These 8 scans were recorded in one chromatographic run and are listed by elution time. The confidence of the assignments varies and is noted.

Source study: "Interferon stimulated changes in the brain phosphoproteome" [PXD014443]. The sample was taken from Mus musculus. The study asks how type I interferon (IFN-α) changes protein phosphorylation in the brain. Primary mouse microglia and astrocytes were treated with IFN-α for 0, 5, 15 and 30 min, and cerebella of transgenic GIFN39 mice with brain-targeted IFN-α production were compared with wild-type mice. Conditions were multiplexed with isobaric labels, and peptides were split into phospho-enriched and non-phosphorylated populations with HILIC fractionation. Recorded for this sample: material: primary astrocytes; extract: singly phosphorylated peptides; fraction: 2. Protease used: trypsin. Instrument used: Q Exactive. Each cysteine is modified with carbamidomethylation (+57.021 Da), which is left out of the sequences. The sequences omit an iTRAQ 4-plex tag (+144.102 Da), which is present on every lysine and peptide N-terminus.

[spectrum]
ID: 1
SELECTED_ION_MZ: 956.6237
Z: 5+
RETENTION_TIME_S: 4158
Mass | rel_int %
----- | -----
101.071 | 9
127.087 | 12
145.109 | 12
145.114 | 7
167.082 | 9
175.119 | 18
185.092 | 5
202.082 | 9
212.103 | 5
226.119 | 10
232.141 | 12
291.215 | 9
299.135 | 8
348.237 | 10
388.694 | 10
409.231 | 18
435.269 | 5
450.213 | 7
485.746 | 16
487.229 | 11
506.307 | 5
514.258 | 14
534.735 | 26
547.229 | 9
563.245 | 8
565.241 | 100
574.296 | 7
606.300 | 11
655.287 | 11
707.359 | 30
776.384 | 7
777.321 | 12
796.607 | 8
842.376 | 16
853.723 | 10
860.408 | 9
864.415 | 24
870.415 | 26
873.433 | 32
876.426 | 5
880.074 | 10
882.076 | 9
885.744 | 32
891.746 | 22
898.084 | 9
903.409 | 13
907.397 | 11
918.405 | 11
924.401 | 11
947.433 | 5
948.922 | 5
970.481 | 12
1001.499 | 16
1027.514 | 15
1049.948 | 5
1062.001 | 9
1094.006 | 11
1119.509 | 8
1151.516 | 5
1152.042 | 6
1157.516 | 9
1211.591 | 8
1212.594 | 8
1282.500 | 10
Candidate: SMSDPDQDFDKEPDSDSTKHSTPSNSSNPSGPPS[Phospho]PNSPHR at M+1
Match probability: 0.55
Other possibilities: SMSDPDQDFDKEPDSDSTKHSTPSNSSN[Deamidated]PSGPPS[Phospho]PNSPHR [0.20]; SMSDPDQDFDKEPDSDSTKHSTPSN[Deamidated]SSNPSGPPS[Phospho]PNSPHR [0.10]; none of these [0.15]
The 1 Da shift has two readings: isotope or deamidation.
Organism: Mus musculus
Peak assignments (top candidate): {"y1 +R": 175.119, "y3 +PH": 409.231, "y6 +PNS": 707.359, "y9²⁺ +PPS[Phospho]": 534.735, "y10²⁺ +G": 563.245, "y12²⁺ +PS": 655.287, "b1 +S": 232.141, "b3 +MS": 450.213, "b4 +D": 565.241, "b6 +PD": 777.321, "b10": 1282.500, "b12²⁺ +KE": 842.376, "y7-H3PO4": 776.384, "y7-H3PO4²⁺": 388.694, "y8-H3PO4": 873.433, "y9-H3PO4": 970.481, "y9-H3PO4²⁺": 485.746, "y10-H3PO4": 1027.514, "y10-H3PO4²⁺": 514.258, "y12-H3PO4": 1211.591, "y12-H3PO4²⁺": 606.300, "b4-H2O": 547.229, "int. PS-H2O": 167.082, "int. PS": 185.092, "int. SN": 202.082, "int. NP": 212.103, "int. PSN": 299.135, "immonium Q": 101.071, "whole tag": 145.109, "y12-H3PO4 13C": 1212.594}

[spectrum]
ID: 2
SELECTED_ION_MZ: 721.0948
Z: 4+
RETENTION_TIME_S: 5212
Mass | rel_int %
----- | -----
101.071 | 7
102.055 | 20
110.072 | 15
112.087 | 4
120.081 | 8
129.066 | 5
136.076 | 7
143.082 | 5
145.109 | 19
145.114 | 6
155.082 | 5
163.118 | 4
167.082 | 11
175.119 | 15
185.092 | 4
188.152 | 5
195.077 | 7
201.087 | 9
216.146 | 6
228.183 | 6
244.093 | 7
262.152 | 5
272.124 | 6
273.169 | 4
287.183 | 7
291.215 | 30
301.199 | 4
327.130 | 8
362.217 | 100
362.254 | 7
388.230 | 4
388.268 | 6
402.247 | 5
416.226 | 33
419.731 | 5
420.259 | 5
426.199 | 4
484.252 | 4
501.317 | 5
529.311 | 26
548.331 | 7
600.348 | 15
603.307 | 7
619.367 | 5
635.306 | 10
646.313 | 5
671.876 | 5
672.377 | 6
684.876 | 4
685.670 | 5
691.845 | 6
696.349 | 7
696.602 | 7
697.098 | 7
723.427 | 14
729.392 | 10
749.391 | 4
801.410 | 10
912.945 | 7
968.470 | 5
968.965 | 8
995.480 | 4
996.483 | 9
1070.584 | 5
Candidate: AAELAETQS[Phospho]EEEKEEDFREK at M+1
Match probability: 0.85
Other possibilities: AAELAET[Phospho]QSEEEKEEDFREK at M+1 [0.10]
Positional isomers that this scan does not fully resolve.
Organism: Mus musculus; Order not fixed by the main ion series: T7-E11, K13-E14, F17-R18
Peak assignments (top candidate): {"y1 +K": 291.215, "y2 +E": 420.259, "y4 +FR": 723.427, "y4²⁺": 362.217, "y5²⁺ +D": 419.731, "y6²⁺ +E": 484.252, "y8²⁺ +KE": 684.876, "y9²⁺ +E": 749.391, "b1 +A": 216.146, "b2 +A": 287.183, "b3 +E": 416.226, "b4 +L": 529.311, "b5 +A": 600.348, "b6 +E": 729.392, "y2-H2O": 402.247, "y12-H3PO4²⁺": 912.945, "a1": 188.152, "a3": 388.230, "a4": 501.317, "parent-H3PO4⁴⁺": 696.349, "int. AE": 201.087, "int. KEED": 646.313, "immonium Q": 101.071, "immonium E": 102.055, "immonium R-NH3": 112.087, "immonium F": 120.081, "whole tag": 145.109, "parent-H3PO4⁴⁺ 13C": 696.602}

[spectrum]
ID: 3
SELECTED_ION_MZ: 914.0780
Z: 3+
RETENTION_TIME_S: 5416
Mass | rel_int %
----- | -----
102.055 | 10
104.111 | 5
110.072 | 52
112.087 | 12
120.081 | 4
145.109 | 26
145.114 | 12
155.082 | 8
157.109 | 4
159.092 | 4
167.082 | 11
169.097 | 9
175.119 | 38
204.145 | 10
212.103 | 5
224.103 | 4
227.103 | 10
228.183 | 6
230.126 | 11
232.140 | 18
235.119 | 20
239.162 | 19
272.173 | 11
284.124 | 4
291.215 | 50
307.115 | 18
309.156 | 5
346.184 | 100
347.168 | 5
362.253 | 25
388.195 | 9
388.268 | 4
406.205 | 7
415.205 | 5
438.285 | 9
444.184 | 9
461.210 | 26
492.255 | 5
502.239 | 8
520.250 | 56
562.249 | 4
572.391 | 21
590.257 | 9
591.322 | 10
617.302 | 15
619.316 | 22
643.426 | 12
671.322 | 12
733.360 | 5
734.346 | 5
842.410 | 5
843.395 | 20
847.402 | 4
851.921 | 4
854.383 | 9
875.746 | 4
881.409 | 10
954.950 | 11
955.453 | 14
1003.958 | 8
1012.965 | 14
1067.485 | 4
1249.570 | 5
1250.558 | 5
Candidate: SSSNVNGGPELDRCLS[Phospho]PEGVN[Deamidated]GNR
Match probability: 0.65
Other possibilities: SSSNVNGGPELDRCLS[Phospho]PEGVNGN[Deamidated]R [0.25]
Organism: Mus musculus
Peak assignments (top candidate): {"y1 +R": 175.119, "y3 +GN": 346.184, "y4 +N[Deamidated]": 461.210, "y6 +GV": 617.302, "y6²⁺": 309.156, "y8 +PE": 843.395, "b1 +S": 232.140, "b3 +SS": 406.205, "b4 +N": 520.250, "b5 +V": 619.316, "b6 +N": 733.360, "b8 +GG": 847.402, "y1-H2O": 157.109, "y4-NH3": 444.184, "y12-H3PO4²⁺": 671.322, "y18-H3PO4²⁺": 955.453, "b3-H2O": 388.195, "b4-H2O": 502.239, "a1": 204.145, "a4": 492.255, "a5": 591.322, "parent-H3PO4³⁺": 881.409, "int. GP": 155.082, "int. GGP": 212.103, "int. PE": 227.103, "int. GPE": 284.124, "immonium E": 102.055, "immonium R-NH3": 112.087, "whole tag": 145.109}

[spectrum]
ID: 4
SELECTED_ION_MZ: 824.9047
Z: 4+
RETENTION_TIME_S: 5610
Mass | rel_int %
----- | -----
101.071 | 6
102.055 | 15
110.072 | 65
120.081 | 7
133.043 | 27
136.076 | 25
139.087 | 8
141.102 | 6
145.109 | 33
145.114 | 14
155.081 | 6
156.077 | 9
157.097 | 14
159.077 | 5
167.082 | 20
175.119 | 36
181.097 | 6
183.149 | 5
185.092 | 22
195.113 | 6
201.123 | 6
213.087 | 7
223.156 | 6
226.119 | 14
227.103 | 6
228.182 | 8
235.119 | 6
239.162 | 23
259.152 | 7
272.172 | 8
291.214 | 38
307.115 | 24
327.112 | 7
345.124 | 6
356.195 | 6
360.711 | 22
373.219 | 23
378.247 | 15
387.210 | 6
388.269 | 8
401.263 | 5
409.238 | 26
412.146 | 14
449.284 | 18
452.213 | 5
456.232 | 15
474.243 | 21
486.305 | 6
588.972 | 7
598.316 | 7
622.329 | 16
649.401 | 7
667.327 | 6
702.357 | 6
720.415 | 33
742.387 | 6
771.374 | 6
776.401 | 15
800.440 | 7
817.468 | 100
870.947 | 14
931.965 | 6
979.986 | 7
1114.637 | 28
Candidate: NQSPAEAEKPAAS[Phospho]TSPSCPSLPPHLPTR at M+1
Match probability: 0.60
Other possibilities: NQSPAEAEKPAASTS[Phospho]PSCPSLPPHLPTR at M+1 [0.15]; NQSPAEAEKPAAST[Phospho]SPSCPSLPPHLPTR at M+1 [0.05]; NQSPAEAEKPAASTSPS[Phospho]CPSLPPHLPTR at M+1 [0.05]
Positional isomers that this scan does not fully resolve.
Peak assignments (top candidate): {"y1 +R": 175.119, "y3 +PT": 373.219, "y4 +L": 486.305, "y6 +PH": 720.415, "y6²⁺": 360.711, "y7 +P": 817.468, "y7²⁺": 409.238, "y10 +PSL": 1114.637, "b1 +N": 259.152, "b2 +Q": 387.210, "b3 +S": 474.243, "b6 +PAE": 771.374, "b9²⁺ +AEK": 622.329, "y3-NH3": 356.195, "y7-NH3": 800.440, "b3-H2O": 456.232, "b13-H3PO4²⁺": 776.401, "int. SP-CO": 157.097, "int. SP-H2O": 167.082, "int. SP": 185.092, "int. PP": 195.113, "int. SL": 201.123, "int. PH": 235.119, "int. PSC-H2O": 327.112, "int. PSC": 345.124, "immonium Q": 101.071, "immonium E": 102.055, "immonium H": 110.072, "immonium C(cam)": 133.043, "whole tag": 145.109}

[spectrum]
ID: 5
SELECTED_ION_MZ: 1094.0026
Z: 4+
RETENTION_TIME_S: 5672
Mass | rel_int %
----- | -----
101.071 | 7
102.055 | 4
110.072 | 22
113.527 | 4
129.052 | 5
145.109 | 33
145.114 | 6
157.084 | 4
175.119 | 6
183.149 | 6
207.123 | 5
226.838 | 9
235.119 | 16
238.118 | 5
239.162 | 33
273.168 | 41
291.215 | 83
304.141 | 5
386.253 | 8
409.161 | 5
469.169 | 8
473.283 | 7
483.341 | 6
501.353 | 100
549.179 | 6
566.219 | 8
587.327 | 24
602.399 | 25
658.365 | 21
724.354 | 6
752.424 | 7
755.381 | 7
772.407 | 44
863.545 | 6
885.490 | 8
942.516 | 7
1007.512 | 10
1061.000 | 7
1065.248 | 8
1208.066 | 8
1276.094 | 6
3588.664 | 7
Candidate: QLSNANIGQS[Phospho]PHTDDHSDTDHEEDRDNQQFLTPIK at M+2
Match probability: 0.50
Other possibilities: QLSNANIGQSPHTDDHS[Phospho]DTDHEEDRDNQQFLTPIK at M+2 [0.25]; QLSNANIGQSPHTDDHSDT[Phospho]DHEEDRDNQQFLTPIK at M+2 [0.10]; none of these [0.15]
Positional isomers that this scan does not fully resolve.
Organism: Mus musculus
Peak assignments (top candidate): {"y1 +K": 291.215, "y3 +PI": 501.353, "y4 +T": 602.399, "y11²⁺": 752.424, "y15²⁺": 1007.512, "b1 +Q": 273.168, "b2 +L": 386.253, "b3 +S": 473.283, "b4 +N": 587.327, "b5 +A": 658.365, "b6 +N": 772.407, "b7 +I": 885.490, "b8 +G": 942.516, "y3-H2O": 483.341, "y19-NH3²⁺": 1208.066, "y20-H2O²⁺": 1276.094, "b6-NH3": 755.381, "int. PH-CO": 207.123, "int. PH": 235.119, "int. HTDD": 469.169, "int. PHTDD": 566.219, "immonium Q": 101.071, "immonium E": 102.055, "immonium H": 110.072, "whole tag": 145.109}

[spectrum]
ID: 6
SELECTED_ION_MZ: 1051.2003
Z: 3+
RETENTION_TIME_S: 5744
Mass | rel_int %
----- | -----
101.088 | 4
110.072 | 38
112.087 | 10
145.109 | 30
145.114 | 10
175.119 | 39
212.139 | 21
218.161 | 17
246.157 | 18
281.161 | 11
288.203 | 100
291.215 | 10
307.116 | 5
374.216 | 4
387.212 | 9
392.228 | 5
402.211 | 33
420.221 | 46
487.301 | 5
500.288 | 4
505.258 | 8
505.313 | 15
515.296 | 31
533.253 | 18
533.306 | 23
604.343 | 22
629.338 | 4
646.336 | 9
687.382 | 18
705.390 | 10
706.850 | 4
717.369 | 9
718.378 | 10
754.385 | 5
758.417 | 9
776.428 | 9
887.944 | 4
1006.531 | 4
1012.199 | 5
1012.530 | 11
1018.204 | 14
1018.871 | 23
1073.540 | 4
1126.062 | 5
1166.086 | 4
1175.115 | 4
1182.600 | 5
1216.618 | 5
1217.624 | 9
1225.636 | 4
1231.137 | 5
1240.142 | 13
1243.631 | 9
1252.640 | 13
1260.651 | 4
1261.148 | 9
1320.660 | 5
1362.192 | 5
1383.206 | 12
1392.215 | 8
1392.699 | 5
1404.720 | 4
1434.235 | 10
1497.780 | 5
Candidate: TSSIATALNTSGAGGSRPAQAVRAS[Phospho]NPDLR at M+1
Match probability: 0.60
Other possibilities: TSSIATALNTSGAGGS[Phospho]RPAQAVRASNPDLR at M+1 [0.15]; TSSIATALNT[Phospho]SGAGGSRPAQAVRASNPDLR at M+1 [0.10]; TSSIATALNTS[Phospho]GAGGSRPAQAVRASNPDLR at M+1 [0.05]
Positional isomers that this scan does not fully resolve.
Organism: Mus musculus
Peak assignments (top candidate): {"y1 +R": 175.119, "y2 +L": 288.203, "y4 +PD": 500.288, "y16²⁺": 887.944, "b1 +T": 246.157, "b3 +SS": 420.221, "b4 +I": 533.306, "b5 +A": 604.343, "b6 +T": 705.390, "b7 +A": 776.428, "y7-H3PO4": 754.385, "y26-H3PO4²⁺": 1260.651, "b3-H2O": 402.211, "b4-H2O": 515.296, "b6-H2O": 687.382, "b7-H2O": 758.417, "b28-H3PO4²⁺": 1383.206, "a1": 218.161, "a3": 392.228, "a4": 505.313, "parent-H3PO4³⁺": 1018.204, "immonium R-NH3": 112.087, "whole tag": 145.109, "y26-H3PO4²⁺ 13C": 1261.148}

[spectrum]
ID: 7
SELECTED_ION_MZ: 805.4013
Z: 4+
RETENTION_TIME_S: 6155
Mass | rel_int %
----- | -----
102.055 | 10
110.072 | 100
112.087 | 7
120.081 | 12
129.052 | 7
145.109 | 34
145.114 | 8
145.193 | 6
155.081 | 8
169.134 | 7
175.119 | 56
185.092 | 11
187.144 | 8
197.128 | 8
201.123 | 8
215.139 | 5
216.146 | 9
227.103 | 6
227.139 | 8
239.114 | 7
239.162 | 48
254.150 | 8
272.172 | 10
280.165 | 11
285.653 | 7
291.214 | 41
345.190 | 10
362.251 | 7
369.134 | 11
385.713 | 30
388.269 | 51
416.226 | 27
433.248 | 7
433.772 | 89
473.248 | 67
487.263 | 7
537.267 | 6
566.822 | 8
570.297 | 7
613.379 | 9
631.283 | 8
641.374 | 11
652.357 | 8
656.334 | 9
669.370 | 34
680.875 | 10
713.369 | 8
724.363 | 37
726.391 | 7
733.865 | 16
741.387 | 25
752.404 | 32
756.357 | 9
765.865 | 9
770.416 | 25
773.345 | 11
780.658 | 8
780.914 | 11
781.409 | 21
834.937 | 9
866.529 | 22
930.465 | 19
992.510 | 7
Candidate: AEAGPVTLGTTVDTTHLDNM[Oxidation]S[Phospho]PRPQPK at M+1
Match probability: 0.98
Organism: Mus musculus; Order not fixed by the main ion series: L8-S21, P22-R23, P24-Q25
Peak assignments: {"y1 +K": 291.214, "y2 +P": 388.269, "y4 +PQ": 613.379, "y6 +PR": 866.529, "y6²⁺": 433.772, "b1 +A": 216.146, "b2 +E": 345.190, "b3 +A": 416.226, "b4 +G": 473.248, "b5 +P": 570.297, "b6 +V": 669.370, "b7 +T": 770.416, "y10-H3PO4²⁺": 656.334, "y12-H3PO4²⁺": 781.409, "b7-H2O": 752.404, "a6": 641.374, "parent-H3PO4⁴⁺": 780.658, "int. GP": 155.081, "int. PV-CO": 169.134, "int. TL-CO": 187.144, "int. PV": 197.128, "int. VT": 201.123, "int. TL": 215.139, "int. TH": 239.114, "int. GPV": 254.150, "immonium E": 102.055, "immonium H": 110.072, "immonium R-NH3": 112.087, "whole tag": 145.109, "parent-H3PO4⁴⁺ 13C": 780.914}

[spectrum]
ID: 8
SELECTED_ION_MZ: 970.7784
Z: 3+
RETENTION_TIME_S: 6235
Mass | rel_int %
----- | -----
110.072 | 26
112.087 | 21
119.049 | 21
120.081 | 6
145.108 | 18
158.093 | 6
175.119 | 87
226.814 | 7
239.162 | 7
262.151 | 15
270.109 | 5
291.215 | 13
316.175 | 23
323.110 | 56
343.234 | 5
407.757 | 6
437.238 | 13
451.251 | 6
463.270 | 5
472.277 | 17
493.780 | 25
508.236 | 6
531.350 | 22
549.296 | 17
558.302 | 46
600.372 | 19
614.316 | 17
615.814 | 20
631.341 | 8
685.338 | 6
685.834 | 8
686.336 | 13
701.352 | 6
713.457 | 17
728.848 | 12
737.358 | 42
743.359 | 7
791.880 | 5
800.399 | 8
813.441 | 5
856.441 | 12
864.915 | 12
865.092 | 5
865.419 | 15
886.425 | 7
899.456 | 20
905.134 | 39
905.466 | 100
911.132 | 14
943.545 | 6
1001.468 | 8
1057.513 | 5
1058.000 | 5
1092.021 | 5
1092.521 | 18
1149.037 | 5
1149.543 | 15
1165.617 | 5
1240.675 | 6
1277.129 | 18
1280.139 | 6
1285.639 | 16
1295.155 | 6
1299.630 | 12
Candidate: KNS[Phospho]ITEIS[Phospho]DNEDELLEYHRR at M+1
Match probability: 0.95
Other possibilities: KNSIT[Phospho]EIS[Phospho]DNEDELLEYHRR at M+1 [0.05]
Positional isomers that this scan does not fully resolve.
Organism: Mus musculus; Order not fixed by the main ion series: K1-N2, S3-D9, N10-E11, L15-E16, Y17-R19
Peak assignments (top candidate): {"y1 +R": 175.119, "y4 +YHR": 631.341, "y4²⁺": 316.175, "y6²⁺ +LE": 437.238, "y7²⁺ +L": 493.780, "y8²⁺ +E": 558.302, "y9²⁺ +D": 615.814, "y11²⁺ +NE": 737.358, "b2 +KN": 531.350, "y1-NH3": 158.093, "y3-NH3": 451.251, "y4-NH3": 614.316, "y5-NH3": 743.359, "y6-NH3": 856.441, "y8-H2O²⁺": 549.296, "y11-NH3²⁺": 728.848, "y17-H3PO4²⁺": 1057.513, "b3-H3PO4": 600.372, "b4-H3PO4": 713.457, "b5-H3PO4²⁺": 407.757, "b6-H3PO4": 943.545, "b6-H3PO4²⁺": 472.277, "immonium H": 110.072, "immonium R-NH3": 112.087, "whole tag": 145.108}